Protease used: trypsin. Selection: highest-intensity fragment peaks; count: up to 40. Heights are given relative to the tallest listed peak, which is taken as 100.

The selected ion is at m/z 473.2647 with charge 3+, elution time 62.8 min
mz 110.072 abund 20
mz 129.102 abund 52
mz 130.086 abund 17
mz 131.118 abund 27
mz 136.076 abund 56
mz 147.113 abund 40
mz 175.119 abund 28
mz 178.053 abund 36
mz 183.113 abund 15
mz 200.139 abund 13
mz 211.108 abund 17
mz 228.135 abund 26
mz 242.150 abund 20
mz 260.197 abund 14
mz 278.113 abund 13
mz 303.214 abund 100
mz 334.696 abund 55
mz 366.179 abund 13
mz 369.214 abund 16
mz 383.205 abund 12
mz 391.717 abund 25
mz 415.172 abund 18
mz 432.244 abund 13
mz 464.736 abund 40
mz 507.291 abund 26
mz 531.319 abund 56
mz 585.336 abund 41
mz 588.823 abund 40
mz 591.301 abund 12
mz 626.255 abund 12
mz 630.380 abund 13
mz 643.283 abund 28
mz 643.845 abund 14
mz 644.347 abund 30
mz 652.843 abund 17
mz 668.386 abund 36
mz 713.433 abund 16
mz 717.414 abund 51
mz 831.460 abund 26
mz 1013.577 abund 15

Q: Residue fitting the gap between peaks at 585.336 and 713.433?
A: The separation is 128.097, consistent with lysine (K) at residue mass 128.095.

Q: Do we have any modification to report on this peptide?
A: No modification to report.

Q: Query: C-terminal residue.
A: That is lysine (K).

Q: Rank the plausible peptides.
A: IQYGGSVKPNNIK
Confidence: confident, 99%

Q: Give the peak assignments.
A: 129.102 = y1-H2O, 130.086 = y1-NH3, 136.076 = Y immonium, 147.113 = y1, 242.150 = b2, 260.197 = y2, 278.113 = internal YGG, 507.291 = y10^2+, 585.336 = y5, 588.823 = y11^2+, 643.845 = y12-H2O^2+, 713.433 = y6, 1013.577 = y10
Likely interfering peptide: LNSVVDAVK (2+, m/z 472.77): 228.135 = b2, 432.244 = y4, 630.380 = y6, 717.414 = y7, 831.460 = y8